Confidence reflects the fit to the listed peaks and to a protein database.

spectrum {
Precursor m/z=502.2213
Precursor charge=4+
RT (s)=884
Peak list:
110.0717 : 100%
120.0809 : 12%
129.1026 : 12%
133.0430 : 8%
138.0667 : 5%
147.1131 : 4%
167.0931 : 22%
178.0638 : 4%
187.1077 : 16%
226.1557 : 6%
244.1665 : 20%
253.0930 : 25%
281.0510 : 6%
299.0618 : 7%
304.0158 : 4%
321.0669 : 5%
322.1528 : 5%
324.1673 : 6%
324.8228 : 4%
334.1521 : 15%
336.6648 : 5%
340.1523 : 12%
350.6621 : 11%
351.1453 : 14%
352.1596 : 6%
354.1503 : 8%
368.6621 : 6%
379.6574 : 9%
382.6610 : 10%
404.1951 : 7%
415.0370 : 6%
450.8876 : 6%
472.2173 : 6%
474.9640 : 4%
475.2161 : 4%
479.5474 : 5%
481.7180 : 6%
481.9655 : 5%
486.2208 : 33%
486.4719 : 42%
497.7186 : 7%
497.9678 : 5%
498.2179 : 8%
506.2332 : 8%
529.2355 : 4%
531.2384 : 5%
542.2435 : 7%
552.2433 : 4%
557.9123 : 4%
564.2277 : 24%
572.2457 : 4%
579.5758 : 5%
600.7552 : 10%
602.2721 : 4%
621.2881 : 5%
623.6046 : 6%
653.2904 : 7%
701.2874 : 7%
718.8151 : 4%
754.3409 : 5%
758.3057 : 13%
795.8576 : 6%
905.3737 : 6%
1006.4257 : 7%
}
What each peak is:
| m/z | ion |
|---|---|
| 147.11 | y1+ +K |
| 244.17 | y2+ +P |
| 404.20 | y3+ +C[Carbamidomethyl] |
| 564.23 | y4+ +C[Carbamidomethyl] |
| 701.29 | y5+ +H |
| 351.15 | y5++ |
| 758.31 | y6+ +G |
| 379.66 | y6++ |
| 905.37 | y7+ +F |
| 1006.43 | y8+ +T |
| 572.25 | y9++ +H |
| 718.82 | y11++ +H[Carbamidomethyl]V |
| 479.55 | y11+++ |
| 754.34 | y12++ +A |
| 552.24 | y13+++ +M[Oxidation] |
| 623.60 | y15+++ +DV |
| 253.09 | b2+ +HD |
| 352.16 | b3+ +V |
| 382.66 | b6++ +M[Oxidation]AH[Carbamidomethyl] |
| 334.15 | b8+++ +VH |
| 653.29 | b11++ +TFG |
| 129.10 | y1-H2O+ |
| 226.16 | y2-H2O+ |
| 506.23 | b5-CH4SO+ |
| 542.24 | b9-H2O++ |
| 324.17 | a3+ |
| 486.22 | precursor-CH4SO++++ |
| 497.72 | precursor-H2O++++ |
| 497.97 | precursor-NH3++++ |
| 321.07 | internal C[Carbamidomethyl]C[Carbamidomethyl] |
| 110.07 | immonium H |
| 120.08 | immonium F |
| 133.04 | immonium C(cam) |
| 486.47 | precursor-CH4SO++++ M+1 |
| 498.22 | precursor-NH3++++ M+1 |
First choice: HDVM[Oxidation]AH[Carbamidomethyl]VHTFGHC[Carbamidomethyl]C[Carbamidomethyl]PK
Certainty: 35%
Runners-up: HDVM[Oxidation]AHVH[Carbamidomethyl]TFGHC[Carbamidomethyl]C[Carbamidomethyl]PK (35%); anything else (30%)
The site of the modification is ambiguous.

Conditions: Organism of origin: Homo sapiens. The proteins underwent trypsin digestion. The mass spectrometer used was Q Exactive, with HCD as the fragmentation method.